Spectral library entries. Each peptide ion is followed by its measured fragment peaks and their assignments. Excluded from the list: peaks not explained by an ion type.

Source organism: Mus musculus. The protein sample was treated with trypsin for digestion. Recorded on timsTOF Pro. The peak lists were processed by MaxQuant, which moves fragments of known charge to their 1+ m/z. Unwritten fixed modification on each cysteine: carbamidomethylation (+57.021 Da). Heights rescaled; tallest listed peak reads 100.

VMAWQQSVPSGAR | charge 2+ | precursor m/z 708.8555
487.2613 | 40 <y(5)>
488.2279 | 13 <b(4)>
586.3339 | 23 <y(6)>
599.2565 | 8 <b(5)-NH3>
673.3615 | 76 <y(7)>
727.3161 | 10 <b(6)-NH3>
744.3487 | 8 <b(6)>
801.4213 | 100 <y(8)>
814.3678 | 16 <b(7)-NH3>
911.4749 | 10 <y(9)-H2O>
912.4532 | 9 <b(8)-H2O>
929.4854 | 26 <y(9)>
1115.5768 | 16 <y(10)>
1169.5784 | 7 <y(11)-NH3>
1186.6045 | 30 <y(11)>
Confidence in the match: 0.99

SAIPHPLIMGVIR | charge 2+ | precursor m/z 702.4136
207.1226 | 1 <internal-PH-CO>
235.1167 | 5 <internal-PH>
272.1602 | 1 <b(3)>
336.2024 | 1 <y(6)-NH3²⁺>
369.2115 | 3 <b(4)>
444.2864 | 2 <y(4)>
445.2530 | 2 <internal-IPHP>
478.2763 | 2 <a(5)>
506.2719 | 8 <b(5)>
575.3290 | 2 <y(5)>
688.4144 | 4 <y(6)>
689.3781 | 1 <internal-PHPLIM>
801.4980 | 4 <y(7)>
881.5369 | 2 <y(8)-NH3>
898.5534 | 100 <y(8)>
1035.6168 | 15 <y(9)>
1132.6635 | 93 <y(10)>
1245.7474 | 6 <y(11)>
1403.8188 | 60 <precursor>
Confidence in the match: 0.99